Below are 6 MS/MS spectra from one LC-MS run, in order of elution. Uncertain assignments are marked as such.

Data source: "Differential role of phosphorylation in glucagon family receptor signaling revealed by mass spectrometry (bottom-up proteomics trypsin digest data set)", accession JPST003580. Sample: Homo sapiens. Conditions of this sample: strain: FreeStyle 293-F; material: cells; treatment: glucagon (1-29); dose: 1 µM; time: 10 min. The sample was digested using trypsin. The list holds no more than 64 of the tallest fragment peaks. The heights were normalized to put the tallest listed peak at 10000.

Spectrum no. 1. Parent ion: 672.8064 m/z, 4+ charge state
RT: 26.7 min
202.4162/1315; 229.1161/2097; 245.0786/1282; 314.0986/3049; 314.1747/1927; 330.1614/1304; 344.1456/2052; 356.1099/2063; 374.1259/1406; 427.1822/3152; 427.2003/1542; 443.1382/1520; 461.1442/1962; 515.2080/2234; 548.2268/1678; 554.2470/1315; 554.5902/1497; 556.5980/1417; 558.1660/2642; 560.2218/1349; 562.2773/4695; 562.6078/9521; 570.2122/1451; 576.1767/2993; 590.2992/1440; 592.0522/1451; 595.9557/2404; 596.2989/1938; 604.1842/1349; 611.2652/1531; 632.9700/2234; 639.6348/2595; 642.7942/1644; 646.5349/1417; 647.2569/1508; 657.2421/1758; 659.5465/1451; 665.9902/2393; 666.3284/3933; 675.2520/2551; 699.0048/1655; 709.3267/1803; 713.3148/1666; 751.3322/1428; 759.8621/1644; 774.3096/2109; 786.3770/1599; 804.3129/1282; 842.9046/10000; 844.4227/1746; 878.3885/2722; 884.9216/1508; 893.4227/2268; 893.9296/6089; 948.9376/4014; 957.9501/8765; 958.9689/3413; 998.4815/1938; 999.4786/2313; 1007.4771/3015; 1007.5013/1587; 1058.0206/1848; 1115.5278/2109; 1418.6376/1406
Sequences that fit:
- DSEEDVVETPAVSHDEHTH[Carbamidomethyl]QEIK (confidence 10%)
- DSEEDVVETPAVSHDEH[Carbamidomethyl]THQEIK (confidence 10%)
- DSEEDVVETPAVSH[Carbamidomethyl]DEHTHQEIK (confidence 10%)
Peaks accounted for, assuming the first:
202.4162/1315 = ?; 229.1161/2097 = ?; 245.0786/1282 = ?; 314.0986/3049 = b3-H2O; 314.1747/1927 = ?; 330.1614/1304 = ?; 344.1456/2052 = int(EDV); 356.1099/2063 = ?; 374.1259/1406 = ?; 427.1822/3152 = ?; 427.2003/1542 = ?; 443.1382/1520 = b4-H2O; 461.1442/1962 = b4; 515.2080/2234 = ?; 548.2268/1678 = ?; 554.2470/1315 = ?; 554.5902/1497 = ?; 556.5980/1417 = ?; 558.1660/2642 = b5-H2O; 560.2218/1349 = ?; 562.2773/4695 = y14 3+; 562.6078/9521 = ?; 570.2122/1451 = ?; 576.1767/2993 = b5; 590.2992/1440 = ?; 592.0522/1451 = ?; 595.9557/2404 = y15 3+; 596.2989/1938 = ?; 604.1842/1349 = ?; 611.2652/1531 = ?; 632.9700/2234 = ?; 639.6348/2595 = ?; 642.7942/1644 = ?; 646.5349/1417 = ?; 647.2569/1508 = ?; 657.2421/1758 = b6-H2O; 659.5465/1451 = ?; 665.9902/2393 = ?; 666.3284/3933 = ?; 675.2520/2551 = b6; 699.0048/1655 = ?; 709.3267/1803 = y11 2+; 713.3148/1666 = ?; 751.3322/1428 = ?; 759.8621/1644 = ?; 774.3096/2109 = b7; 786.3770/1599 = y20 3+; 804.3129/1282 = ?; 842.9046/10000 = y14 2+; 844.4227/1746 = ?; 878.3885/2722 = ?; 884.9216/1508 = y15-NH3 2+; 893.4227/2268 = y15 2+; 893.9296/6089 = ?; 948.9376/4014 = y16-H2O 2+; 957.9501/8765 = y16 2+; 958.9689/3413 = ?; 998.4815/1938 = y17-H2O 2+; 999.4786/2313 = ?; 1007.4771/3015 = y17 2+; 1007.5013/1587 = ?; 1058.0206/1848 = ?; 1115.5278/2109 = ?; 1418.6376/1406 = ?

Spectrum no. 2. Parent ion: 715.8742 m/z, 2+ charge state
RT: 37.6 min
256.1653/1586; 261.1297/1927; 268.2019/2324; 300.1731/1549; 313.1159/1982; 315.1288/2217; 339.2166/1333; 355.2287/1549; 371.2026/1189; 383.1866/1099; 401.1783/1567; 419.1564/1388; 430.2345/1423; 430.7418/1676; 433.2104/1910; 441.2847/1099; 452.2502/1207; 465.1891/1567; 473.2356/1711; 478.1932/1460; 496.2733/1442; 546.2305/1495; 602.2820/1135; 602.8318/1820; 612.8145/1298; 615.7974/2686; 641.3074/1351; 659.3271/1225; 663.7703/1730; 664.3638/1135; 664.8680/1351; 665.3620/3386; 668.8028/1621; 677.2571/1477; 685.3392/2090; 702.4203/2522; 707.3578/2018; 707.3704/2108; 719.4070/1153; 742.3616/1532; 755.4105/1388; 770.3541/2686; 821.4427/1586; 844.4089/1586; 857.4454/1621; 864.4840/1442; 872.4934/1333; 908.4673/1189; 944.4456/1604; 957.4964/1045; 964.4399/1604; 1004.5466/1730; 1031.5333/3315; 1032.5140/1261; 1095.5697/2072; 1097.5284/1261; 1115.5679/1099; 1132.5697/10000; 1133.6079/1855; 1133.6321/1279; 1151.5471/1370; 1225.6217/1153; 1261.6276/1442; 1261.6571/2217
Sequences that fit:
- [Carbamidomethyl]-LQTSDELLTEPK (confidence 40%)
Peaks accounted for:
256.1653/1586 = ?; 261.1297/1927 = ?; 268.2019/2324 = ?; 300.1731/1549 = ?; 313.1159/1982 = ?; 315.1288/2217 = ?; 339.2166/1333 = ?; 355.2287/1549 = ?; 371.2026/1189 = ?; 383.1866/1099 = ?; 401.1783/1567 = ?; 419.1564/1388 = ?; 430.2345/1423 = ?; 430.7418/1676 = ?; 433.2104/1910 = ?; 441.2847/1099 = ?; 452.2502/1207 = ?; 465.1891/1567 = ?; 473.2356/1711 = ?; 478.1932/1460 = ?; 496.2733/1442 = ?; 546.2305/1495 = ?; 602.2820/1135 = b5; 602.8318/1820 = ?; 612.8145/1298 = ?; 615.7974/2686 = ?; 641.3074/1351 = ?; 659.3271/1225 = ?; 663.7703/1730 = ?; 664.3638/1135 = ?; 664.8680/1351 = ?; 665.3620/3386 = ?; 668.8028/1621 = ?; 677.2571/1477 = ?; 685.3392/2090 = ?; 702.4203/2522 = ?; 707.3578/2018 = p-NH3 2+; 707.3704/2108 = ?; 719.4070/1153 = ?; 742.3616/1532 = ?; 755.4105/1388 = ?; 770.3541/2686 = ?; 821.4427/1586 = ?; 844.4089/1586 = b7; 857.4454/1621 = ?; 864.4840/1442 = ?; 872.4934/1333 = ?; 908.4673/1189 = ?; 944.4456/1604 = ?; 957.4964/1045 = b8; 964.4399/1604 = ?; 1004.5466/1730 = ?; 1031.5333/3315 = y9; 1032.5140/1261 = ?; 1095.5697/2072 = ?; 1097.5284/1261 = ?; 1115.5679/1099 = ?; 1132.5697/10000 = y10; 1133.6079/1855 = ?; 1133.6321/1279 = ?; 1151.5471/1370 = ?; 1225.6217/1153 = ?; 1261.6276/1442 = ?; 1261.6571/2217 = ?

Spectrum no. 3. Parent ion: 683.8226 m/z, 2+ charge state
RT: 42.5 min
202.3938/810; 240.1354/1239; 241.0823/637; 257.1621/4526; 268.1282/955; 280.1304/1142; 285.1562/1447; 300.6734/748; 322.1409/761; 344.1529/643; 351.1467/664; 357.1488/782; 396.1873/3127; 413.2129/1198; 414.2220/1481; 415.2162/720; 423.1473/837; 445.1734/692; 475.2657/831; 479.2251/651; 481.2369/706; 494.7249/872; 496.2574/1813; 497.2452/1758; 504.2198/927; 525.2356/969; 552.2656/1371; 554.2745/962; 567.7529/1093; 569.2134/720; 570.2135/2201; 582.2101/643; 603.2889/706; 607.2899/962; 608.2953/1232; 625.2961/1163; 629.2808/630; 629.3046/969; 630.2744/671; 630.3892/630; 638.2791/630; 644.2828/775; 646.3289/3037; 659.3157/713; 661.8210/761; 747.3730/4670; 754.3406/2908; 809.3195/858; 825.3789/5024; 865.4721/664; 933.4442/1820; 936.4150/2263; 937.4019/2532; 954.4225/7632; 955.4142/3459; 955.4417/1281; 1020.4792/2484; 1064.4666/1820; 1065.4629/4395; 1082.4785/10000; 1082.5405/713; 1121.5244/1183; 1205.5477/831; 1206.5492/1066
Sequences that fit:
- [Carbamidomethyl]-NLQEAEEWYK (confidence 40%)
Peaks accounted for:
202.3938/810 = ?; 240.1354/1239 = ?; 241.0823/637 = ?; 257.1621/4526 = a2; 268.1282/955 = b2-NH3; 280.1304/1142 = ?; 285.1562/1447 = b2; 300.6734/748 = ?; 322.1409/761 = ?; 344.1529/643 = ?; 351.1467/664 = ?; 357.1488/782 = ?; 396.1873/3127 = b3-NH3; 413.2129/1198 = b3; 414.2220/1481 = ?; 415.2162/720 = ?; 423.1473/837 = ?; 445.1734/692 = int(EEW); 475.2657/831 = ?; 479.2251/651 = y3-NH3; 481.2369/706 = ?; 494.7249/872 = ?; 496.2574/1813 = y3; 497.2452/1758 = ?; 504.2198/927 = ?; 525.2356/969 = b4-NH3; 552.2656/1371 = ?; 554.2745/962 = ?; 567.7529/1093 = ?; 569.2134/720 = ?; 570.2135/2201 = ?; 582.2101/643 = ?; 603.2889/706 = ?; 607.2899/962 = y4-H2O; 608.2953/1232 = ?; 625.2961/1163 = y4; 629.2808/630 = ?; 629.3046/969 = ?; 630.2744/671 = ?; 630.3892/630 = ?; 638.2791/630 = ?; 644.2828/775 = ?; 646.3289/3037 = ?; 659.3157/713 = ?; 661.8210/761 = ?; 747.3730/4670 = ?; 754.3406/2908 = y5; 809.3195/858 = ?; 825.3789/5024 = y6; 865.4721/664 = ?; 933.4442/1820 = ?; 936.4150/2263 = y7-H2O; 937.4019/2532 = y7-NH3; 954.4225/7632 = y7; 955.4142/3459 = ?; 955.4417/1281 = ?; 1020.4792/2484 = ?; 1064.4666/1820 = y8-H2O; 1065.4629/4395 = y8-NH3; 1082.4785/10000 = y8; 1082.5405/713 = ?; 1121.5244/1183 = ?; 1205.5477/831 = ?; 1206.5492/1066 = ?

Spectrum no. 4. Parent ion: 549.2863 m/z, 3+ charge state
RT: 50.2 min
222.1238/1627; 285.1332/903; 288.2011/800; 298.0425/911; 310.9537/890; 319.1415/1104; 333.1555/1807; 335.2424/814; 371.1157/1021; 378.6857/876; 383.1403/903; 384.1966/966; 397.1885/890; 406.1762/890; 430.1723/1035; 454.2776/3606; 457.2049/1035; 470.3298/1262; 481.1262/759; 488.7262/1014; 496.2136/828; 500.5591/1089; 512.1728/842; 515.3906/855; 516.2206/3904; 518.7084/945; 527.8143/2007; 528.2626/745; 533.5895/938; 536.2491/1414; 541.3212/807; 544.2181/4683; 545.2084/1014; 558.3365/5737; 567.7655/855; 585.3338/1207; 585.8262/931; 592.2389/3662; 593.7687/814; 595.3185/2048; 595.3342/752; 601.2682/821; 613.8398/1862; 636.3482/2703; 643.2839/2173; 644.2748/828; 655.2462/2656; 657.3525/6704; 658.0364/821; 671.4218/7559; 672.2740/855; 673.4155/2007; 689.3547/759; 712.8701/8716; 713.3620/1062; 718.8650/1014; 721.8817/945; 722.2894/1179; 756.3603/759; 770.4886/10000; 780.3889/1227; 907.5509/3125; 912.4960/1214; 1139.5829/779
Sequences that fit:
- [Carbamidomethyl]-FQSGDFHVINGVLR (confidence 70%)
Peaks accounted for:
222.1238/1627 = ?; 285.1332/903 = int(FH); 288.2011/800 = y2; 298.0425/911 = ?; 310.9537/890 = ?; 319.1415/1104 = ?; 333.1555/1807 = b2; 335.2424/814 = ?; 371.1157/1021 = ?; 378.6857/876 = ?; 383.1403/903 = ?; 384.1966/966 = ?; 397.1885/890 = ?; 406.1762/890 = ?; 430.1723/1035 = b7-NH3 2+; 454.2776/3606 = y8 2+; 457.2049/1035 = ?; 470.3298/1262 = ?; 481.1262/759 = ?; 488.7262/1014 = ?; 496.2136/828 = ?; 500.5591/1089 = ?; 512.1728/842 = ?; 515.3906/855 = ?; 516.2206/3904 = ?; 518.7084/945 = ?; 527.8143/2007 = y9 2+; 528.2626/745 = ?; 533.5895/938 = ?; 536.2491/1414 = b9-NH3 2+; 541.3212/807 = ?; 544.2181/4683 = ?; 545.2084/1014 = ?; 558.3365/5737 = y5; 567.7655/855 = ?; 585.3338/1207 = y10 2+; 585.8262/931 = ?; 592.2389/3662 = b5; 593.7687/814 = ?; 595.3185/2048 = ?; 595.3342/752 = ?; 601.2682/821 = ?; 613.8398/1862 = y11 2+; 636.3482/2703 = ?; 643.2839/2173 = ?; 644.2748/828 = ?; 655.2462/2656 = ?; 657.3525/6704 = y12 2+; 658.0364/821 = ?; 671.4218/7559 = y6; 672.2740/855 = ?; 673.4155/2007 = ?; 689.3547/759 = ?; 712.8701/8716 = y13-NH3 2+; 713.3620/1062 = ?; 718.8650/1014 = ?; 721.8817/945 = ?; 722.2894/1179 = b6-NH3; 756.3603/759 = ?; 770.4886/10000 = y7; 780.3889/1227 = ?; 907.5509/3125 = y8; 912.4960/1214 = ?; 1139.5829/779 = ?

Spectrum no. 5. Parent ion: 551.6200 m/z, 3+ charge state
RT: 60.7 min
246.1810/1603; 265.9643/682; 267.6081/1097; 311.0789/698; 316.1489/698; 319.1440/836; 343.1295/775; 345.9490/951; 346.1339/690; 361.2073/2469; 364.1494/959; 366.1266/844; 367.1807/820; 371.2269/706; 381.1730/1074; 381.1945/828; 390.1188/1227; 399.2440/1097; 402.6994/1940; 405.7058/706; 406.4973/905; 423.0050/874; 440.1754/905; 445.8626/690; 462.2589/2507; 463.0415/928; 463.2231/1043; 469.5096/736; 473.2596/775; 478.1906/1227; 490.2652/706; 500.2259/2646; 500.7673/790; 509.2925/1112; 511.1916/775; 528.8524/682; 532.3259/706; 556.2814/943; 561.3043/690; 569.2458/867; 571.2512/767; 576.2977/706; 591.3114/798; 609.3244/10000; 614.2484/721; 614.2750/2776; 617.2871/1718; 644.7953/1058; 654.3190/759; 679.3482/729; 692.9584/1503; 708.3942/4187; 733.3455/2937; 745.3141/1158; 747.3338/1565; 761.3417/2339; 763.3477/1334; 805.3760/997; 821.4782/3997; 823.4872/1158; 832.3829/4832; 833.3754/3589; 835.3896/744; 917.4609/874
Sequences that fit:
- [Carbamidomethyl]-GTHFNFAIVFTDVK (confidence 50%)
- GTH[Carbamidomethyl]FNFAIVFTDVK (confidence 20%)
Peaks accounted for, assuming the first:
246.1810/1603 = y2; 265.9643/682 = ?; 267.6081/1097 = ?; 311.0789/698 = ?; 316.1489/698 = int(TDV); 319.1440/836 = ?; 343.1295/775 = ?; 345.9490/951 = ?; 346.1339/690 = ?; 361.2073/2469 = y3; 364.1494/959 = int(FTD); 366.1266/844 = ?; 367.1807/820 = ?; 371.2269/706 = ?; 381.1730/1074 = b6 2+; 381.1945/828 = ?; 390.1188/1227 = ?; 399.2440/1097 = ?; 402.6994/1940 = ?; 405.7058/706 = ?; 406.4973/905 = ?; 423.0050/874 = ?; 440.1754/905 = ?; 445.8626/690 = ?; 462.2589/2507 = y4; 463.0415/928 = ?; 463.2231/1043 = int(VFTD); 469.5096/736 = ?; 473.2596/775 = ?; 478.1906/1227 = ?; 490.2652/706 = ?; 500.2259/2646 = b4; 500.7673/790 = ?; 509.2925/1112 = ?; 511.1916/775 = ?; 528.8524/682 = ?; 532.3259/706 = ?; 556.2814/943 = ?; 561.3043/690 = ?; 569.2458/867 = ?; 571.2512/767 = ?; 576.2977/706 = ?; 591.3114/798 = y5-H2O; 609.3244/10000 = y5; 614.2484/721 = ?; 614.2750/2776 = b5; 617.2871/1718 = ?; 644.7953/1058 = ?; 654.3190/759 = ?; 679.3482/729 = ?; 692.9584/1503 = ?; 708.3942/4187 = y6; 733.3455/2937 = a6; 745.3141/1158 = ?; 747.3338/1565 = ?; 761.3417/2339 = b6; 763.3477/1334 = ?; 805.3760/997 = ?; 821.4782/3997 = y7; 823.4872/1158 = ?; 832.3829/4832 = b7; 833.3754/3589 = ?; 835.3896/744 = ?; 917.4609/874 = ?

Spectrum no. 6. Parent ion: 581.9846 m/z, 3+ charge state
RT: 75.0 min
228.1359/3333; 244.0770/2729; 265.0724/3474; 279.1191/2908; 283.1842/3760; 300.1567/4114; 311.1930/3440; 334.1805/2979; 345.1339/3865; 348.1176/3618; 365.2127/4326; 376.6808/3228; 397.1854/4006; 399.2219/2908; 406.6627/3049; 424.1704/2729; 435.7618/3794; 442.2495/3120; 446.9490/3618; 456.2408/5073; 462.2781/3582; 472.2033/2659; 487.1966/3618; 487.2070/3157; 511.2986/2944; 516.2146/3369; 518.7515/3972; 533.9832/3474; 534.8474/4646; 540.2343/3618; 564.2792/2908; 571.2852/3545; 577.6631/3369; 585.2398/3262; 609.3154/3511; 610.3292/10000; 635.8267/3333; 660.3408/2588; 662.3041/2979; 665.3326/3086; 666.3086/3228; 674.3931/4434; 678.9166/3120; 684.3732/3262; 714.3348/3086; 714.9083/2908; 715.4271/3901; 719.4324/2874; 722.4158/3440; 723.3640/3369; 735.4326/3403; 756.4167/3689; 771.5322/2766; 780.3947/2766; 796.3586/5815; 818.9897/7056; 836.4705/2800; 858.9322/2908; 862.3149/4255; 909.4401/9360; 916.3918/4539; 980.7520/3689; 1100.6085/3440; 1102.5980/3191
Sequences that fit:
- [Carbamidomethyl]-DLEHLMLLIGELYK (confidence 15%)
- DLEH[Carbamidomethyl]LMLLIGELYK (confidence 10%)
- DLEHLM[Carbamidomethyl]LLIGELYK (confidence 5%)
Peaks accounted for, assuming the first:
228.1359/3333 = ?; 244.0770/2729 = ?; 265.0724/3474 = ?; 279.1191/2908 = ?; 283.1842/3760 = ?; 300.1567/4114 = ?; 311.1930/3440 = ?; 334.1805/2979 = ?; 345.1339/3865 = ?; 348.1176/3618 = ?; 365.2127/4326 = ?; 376.6808/3228 = ?; 397.1854/4006 = ?; 399.2219/2908 = ?; 406.6627/3049 = ?; 424.1704/2729 = ?; 435.7618/3794 = ?; 442.2495/3120 = ?; 446.9490/3618 = ?; 456.2408/5073 = ?; 462.2781/3582 = ?; 472.2033/2659 = ?; 487.1966/3618 = ?; 487.2070/3157 = ?; 511.2986/2944 = ?; 516.2146/3369 = ?; 518.7515/3972 = ?; 533.9832/3474 = ?; 534.8474/4646 = ?; 540.2343/3618 = ?; 564.2792/2908 = ?; 571.2852/3545 = ?; 577.6631/3369 = ?; 585.2398/3262 = ?; 609.3154/3511 = y5; 610.3292/10000 = ?; 635.8267/3333 = ?; 660.3408/2588 = ?; 662.3041/2979 = ?; 665.3326/3086 = b5; 666.3086/3228 = ?; 674.3931/4434 = ?; 678.9166/3120 = ?; 684.3732/3262 = ?; 714.3348/3086 = ?; 714.9083/2908 = ?; 715.4271/3901 = ?; 719.4324/2874 = ?; 722.4158/3440 = y6; 723.3640/3369 = ?; 735.4326/3403 = ?; 756.4167/3689 = ?; 771.5322/2766 = ?; 780.3947/2766 = ?; 796.3586/5815 = b6; 818.9897/7056 = ?; 836.4705/2800 = ?; 858.9322/2908 = ?; 862.3149/4255 = ?; 909.4401/9360 = b7; 916.3918/4539 = ?; 980.7520/3689 = ?; 1100.6085/3440 = ?; 1102.5980/3191 = ?